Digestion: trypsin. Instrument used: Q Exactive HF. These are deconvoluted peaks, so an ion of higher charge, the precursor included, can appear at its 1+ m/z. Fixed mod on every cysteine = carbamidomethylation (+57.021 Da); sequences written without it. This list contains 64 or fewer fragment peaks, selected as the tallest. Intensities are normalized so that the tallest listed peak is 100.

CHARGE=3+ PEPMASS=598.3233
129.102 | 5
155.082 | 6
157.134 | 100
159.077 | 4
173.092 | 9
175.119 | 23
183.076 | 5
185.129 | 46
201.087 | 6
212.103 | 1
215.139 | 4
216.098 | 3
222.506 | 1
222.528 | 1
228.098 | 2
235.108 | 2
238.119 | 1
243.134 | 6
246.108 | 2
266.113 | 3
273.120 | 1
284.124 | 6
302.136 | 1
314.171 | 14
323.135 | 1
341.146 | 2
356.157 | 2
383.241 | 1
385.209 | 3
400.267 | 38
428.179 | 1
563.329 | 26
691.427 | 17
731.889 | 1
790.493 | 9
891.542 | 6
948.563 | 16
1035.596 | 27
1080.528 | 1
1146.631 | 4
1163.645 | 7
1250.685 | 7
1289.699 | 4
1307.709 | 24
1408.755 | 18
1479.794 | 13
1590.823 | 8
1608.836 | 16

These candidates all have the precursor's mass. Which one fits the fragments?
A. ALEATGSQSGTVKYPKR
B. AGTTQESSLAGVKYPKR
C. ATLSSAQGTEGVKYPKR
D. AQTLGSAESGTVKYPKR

It is A, ALEATGSQSGTVKYPKR. The b and y ion matches total 17 for A, 5 for B, 6 for C and 8 for D.

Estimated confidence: almost certain, 99%
Peak assignments: 157.134 a2+, 185.129 b2+, 400.267 y3+, 1035.596 y9+, 563.329 y4+, 1307.709 y12+, 175.119 y1+, 1408.755 y13+, 691.427 y5+, 1608.836 y15+, 948.563 y8+, 314.171 b3+, 1479.794 y14+, 173.092 internal AT, 790.493 y6+, 1590.823 y15-H2O+, 1163.645 y10+, 1250.685 y11+, 284.124 internal EAT-H2O, 891.542 y7+, 155.082 internal AT-H2O, 243.134 internal LE, 201.087 internal EA, 183.076 internal EA-H2O, 215.139 internal LE-CO, 1146.631 y10-NH3+, 159.077 internal TG, 1289.699 y12-H2O+, 216.098 internal SQ, 385.209 b4+, 228.098 internal TGS-H2O, 246.108 internal TGS, 302.136 internal EAT, 273.120 internal GSQ, 731.889 y14-NH3++, 383.241 y3-NH3+